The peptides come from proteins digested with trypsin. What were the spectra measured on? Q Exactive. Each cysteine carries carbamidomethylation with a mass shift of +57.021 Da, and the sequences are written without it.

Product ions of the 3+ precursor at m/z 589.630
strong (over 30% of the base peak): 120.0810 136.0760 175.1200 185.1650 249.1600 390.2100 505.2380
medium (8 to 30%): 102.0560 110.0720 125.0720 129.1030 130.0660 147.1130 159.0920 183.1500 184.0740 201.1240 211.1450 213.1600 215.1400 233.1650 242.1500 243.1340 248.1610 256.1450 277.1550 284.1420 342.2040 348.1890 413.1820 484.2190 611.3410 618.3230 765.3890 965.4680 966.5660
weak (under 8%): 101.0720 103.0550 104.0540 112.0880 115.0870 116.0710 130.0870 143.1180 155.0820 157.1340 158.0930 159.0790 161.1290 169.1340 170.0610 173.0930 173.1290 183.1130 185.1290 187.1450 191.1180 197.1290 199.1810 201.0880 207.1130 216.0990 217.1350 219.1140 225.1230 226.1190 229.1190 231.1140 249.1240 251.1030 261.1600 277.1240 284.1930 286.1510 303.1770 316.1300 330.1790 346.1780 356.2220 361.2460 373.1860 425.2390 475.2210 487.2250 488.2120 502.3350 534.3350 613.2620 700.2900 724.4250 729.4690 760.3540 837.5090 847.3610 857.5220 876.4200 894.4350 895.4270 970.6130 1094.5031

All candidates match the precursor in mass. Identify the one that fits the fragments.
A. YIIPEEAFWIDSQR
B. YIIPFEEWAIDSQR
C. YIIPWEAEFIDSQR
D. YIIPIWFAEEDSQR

Choose C, YIIPWEAEFIDSQR. Tally of matched b and y ions: 6 for A, 6 for B, 10 for C and 5 for D.

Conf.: 99%
Ion assignments:
* 101.0720 = immonium Q
* 102.0560 = immonium E
* 112.0880 = immonium R-17
* 120.0810 = immonium F
* 136.0760 = immonium Y
* 158.0930 = y1-17
* 159.0920 = immonium W
* 173.0930 = internal EA-28
* 175.1200 = y1
* 183.1500 = internal IP-28
* 201.0880 = internal EA
* 201.1240 = internal ID-28
* 211.1450 = internal IP
* 216.0990 = internal SQ
* 229.1190 = internal ID
* 233.1650 = internal FI-28
* 249.1600 = a2
* 256.1450 = internal PW-28
* 261.1600 = internal FI
* 277.1550 = b2
* 284.1420 = internal PW
* 286.1510 = y2-17
* 303.1770 = y2
* 316.1300 = internal WE
* 373.1860 = y3-17
* 390.2100 = y3
* 413.1820 = internal PWE
* 484.2190 = internal PWEA
* 487.2250 = y4-18
* 488.2120 = y4-17
* 505.2380 = y4
* 613.2620 = internal PWEAE
* 618.3230 = y5
* 765.3890 = y6
* 876.4200 = y7-18
* 894.4350 = y7
* 965.4680 = y8
* 1094.5031 = y9